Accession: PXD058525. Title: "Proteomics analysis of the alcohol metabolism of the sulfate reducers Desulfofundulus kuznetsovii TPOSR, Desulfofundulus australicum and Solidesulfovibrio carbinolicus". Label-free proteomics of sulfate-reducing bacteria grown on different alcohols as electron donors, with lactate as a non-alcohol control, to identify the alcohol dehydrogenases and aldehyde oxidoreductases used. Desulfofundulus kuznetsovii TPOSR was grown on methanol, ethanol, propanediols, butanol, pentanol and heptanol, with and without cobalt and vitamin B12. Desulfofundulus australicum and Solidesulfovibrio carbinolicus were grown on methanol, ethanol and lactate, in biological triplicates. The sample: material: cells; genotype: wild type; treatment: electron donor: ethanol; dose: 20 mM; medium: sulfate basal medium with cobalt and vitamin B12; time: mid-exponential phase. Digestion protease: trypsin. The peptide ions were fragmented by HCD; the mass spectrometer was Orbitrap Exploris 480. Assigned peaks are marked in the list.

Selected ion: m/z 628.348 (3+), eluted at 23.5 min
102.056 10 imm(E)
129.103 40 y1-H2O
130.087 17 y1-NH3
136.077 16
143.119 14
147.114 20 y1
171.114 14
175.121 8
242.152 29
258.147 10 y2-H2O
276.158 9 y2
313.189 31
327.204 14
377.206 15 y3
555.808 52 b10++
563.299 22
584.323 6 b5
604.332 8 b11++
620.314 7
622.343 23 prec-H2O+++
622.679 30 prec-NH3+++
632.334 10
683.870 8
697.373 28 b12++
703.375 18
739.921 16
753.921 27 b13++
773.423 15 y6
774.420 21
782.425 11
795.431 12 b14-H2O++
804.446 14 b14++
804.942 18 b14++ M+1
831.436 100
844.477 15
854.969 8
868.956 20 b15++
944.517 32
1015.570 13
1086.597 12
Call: QRAVEALARDPWLTEK
Confidence: 90%
Modified residues: none; Elemental formula: C83H135N25O25; Calculated monoisotopic mass: 1882.0061 Da; Backbone bonds with an ion: 7 of 15; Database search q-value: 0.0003; Source protein: Uncharacterized protein (C3Y92_07960, A0A4P6HPR6); Location: 197-212; Precursor neutral mass: 1882.022 Da; Order taken from the database: Q1-E5, A6-D10